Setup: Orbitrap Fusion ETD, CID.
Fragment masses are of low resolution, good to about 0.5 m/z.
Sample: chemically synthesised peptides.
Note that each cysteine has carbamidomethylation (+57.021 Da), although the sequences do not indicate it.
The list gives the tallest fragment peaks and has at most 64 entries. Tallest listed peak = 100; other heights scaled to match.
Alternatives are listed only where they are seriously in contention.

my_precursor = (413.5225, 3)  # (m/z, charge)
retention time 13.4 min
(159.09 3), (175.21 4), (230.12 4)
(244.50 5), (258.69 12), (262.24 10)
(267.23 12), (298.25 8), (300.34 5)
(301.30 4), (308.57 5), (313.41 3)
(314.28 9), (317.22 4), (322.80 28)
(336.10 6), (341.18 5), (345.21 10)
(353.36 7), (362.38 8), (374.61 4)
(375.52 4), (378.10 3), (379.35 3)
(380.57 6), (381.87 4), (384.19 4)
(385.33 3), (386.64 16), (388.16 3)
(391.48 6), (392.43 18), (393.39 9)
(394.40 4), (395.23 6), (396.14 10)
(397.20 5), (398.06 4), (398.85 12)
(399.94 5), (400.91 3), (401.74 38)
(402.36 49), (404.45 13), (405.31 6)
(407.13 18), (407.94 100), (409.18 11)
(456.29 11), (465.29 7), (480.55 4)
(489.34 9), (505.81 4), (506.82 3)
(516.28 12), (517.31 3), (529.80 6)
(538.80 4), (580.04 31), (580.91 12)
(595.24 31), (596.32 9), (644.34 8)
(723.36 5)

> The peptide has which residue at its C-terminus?
The residue is arginine (R).

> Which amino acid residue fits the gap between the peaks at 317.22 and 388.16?
A difference of 70.94 is observed; it matches alanine (A), residue mass 71.04.

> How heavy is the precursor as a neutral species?
Take the m/z, subtract 1.00728, multiply what remains by 3, and you get 1237.546 Da.

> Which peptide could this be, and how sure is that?
CRAQQWM(+15.99)SR - 99%

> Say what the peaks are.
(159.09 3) unknown, (175.21 4) y1, (230.12 4) unknown
(244.50 5) unknown, (258.69 12) b4^2+, (262.24 10) y2
(267.23 12) unknown, (298.25 8) y4^2+, (300.34 5) unknown
(301.30 4) unknown, (308.57 5) unknown, (313.41 3) unknown
(314.28 9) unknown, (317.22 4) b2, (322.80 28) b5^2+
(336.10 6) unknown, (341.18 5) unknown, (345.21 10) unknown
(353.36 7) unknown, (362.38 8) y5^2+, (374.61 4) unknown
(375.52 4) unknown, (378.10 3) unknown, (379.35 3) unknown
(380.57 6) unknown, (381.87 4) unknown, (384.19 4) unknown
(385.33 3) unknown, (386.64 16) unknown, (388.16 3) b3
(391.48 6) unknown, (392.43 18) unknown, (393.39 9) unknown
(394.40 4) unknown, (395.23 6) unknown, (396.14 10) unknown
(397.20 5) unknown, (398.06 4) unknown, (398.85 12) unknown
(399.94 5) unknown, (400.91 3) unknown, (401.74 38) unknown
(402.36 49) unknown, (404.45 13) unknown, (405.31 6) unknown
(407.13 18) unknown, (407.94 100) prec-18^3+, (409.18 11) unknown
(456.29 11) unknown, (465.29 7) unknown, (480.55 4) unknown
(489.34 9) b7^2+, (505.81 4) unknown, (506.82 3) unknown
(516.28 12) b4, (517.31 3) b4 iso1, (529.80 6) unknown
(538.80 4) unknown, (580.04 31) unknown, (580.91 12) unknown
(595.24 31) y4, (596.32 9) y4 iso1, (644.34 8) b5
(723.36 5) y5

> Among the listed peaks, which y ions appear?
y1, y2, y4 and y5.

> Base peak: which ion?
The annotation at m/z 407.94 is prec-18^3+, which stands for the whole peptide after loss of water.